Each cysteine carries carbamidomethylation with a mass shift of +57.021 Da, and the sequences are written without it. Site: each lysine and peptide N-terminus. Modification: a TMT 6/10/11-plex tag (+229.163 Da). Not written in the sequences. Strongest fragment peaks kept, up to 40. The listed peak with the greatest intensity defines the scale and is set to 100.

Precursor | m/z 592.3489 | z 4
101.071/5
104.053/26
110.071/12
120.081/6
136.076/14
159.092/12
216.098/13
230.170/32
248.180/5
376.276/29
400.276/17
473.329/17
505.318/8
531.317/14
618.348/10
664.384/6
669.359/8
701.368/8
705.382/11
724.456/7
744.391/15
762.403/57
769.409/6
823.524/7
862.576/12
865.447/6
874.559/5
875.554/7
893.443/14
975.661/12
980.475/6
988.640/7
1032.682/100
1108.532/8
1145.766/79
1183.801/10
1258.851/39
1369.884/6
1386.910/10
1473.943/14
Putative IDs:
#1 GLMSSGMSQLIGLKEK: 0.99
PTMs: only the fixed ones | Theoretical neutral mass: 2365.3682 Da | Precursor error: -0.7 ppm | Explained intensity: 80% | Backbone bonds with an ion: 14 of 15 | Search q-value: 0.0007 | Source protein: Plakophilin-1 (PKP1, Q13835) | Residues: 580-595
Assignments: y1 376.28, y2 505.32, y3 862.58, y4 975.66, y5 1032.68, y6 1145.77, y7 1258.85, y8 1386.91, y9 1473.94, b2 400.28, b3 531.32, b4 618.35, b5 705.38, b6 762.40, b7 893.44, b8 980.48, b9 1108.53, y8-NH3 1369.88, b6-H2O 744.39, a7 865.45, SQ internal 216.10, Imm-Q 101.07, Imm-M 104.05, tag ion 230.17

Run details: The origin of the sample is Homo sapiens. The proteins underwent trypsin digestion. For these measurements the instrument was Q Exactive HF-X. Fragments with a clear isotope pattern were recalculated as singly charged ions.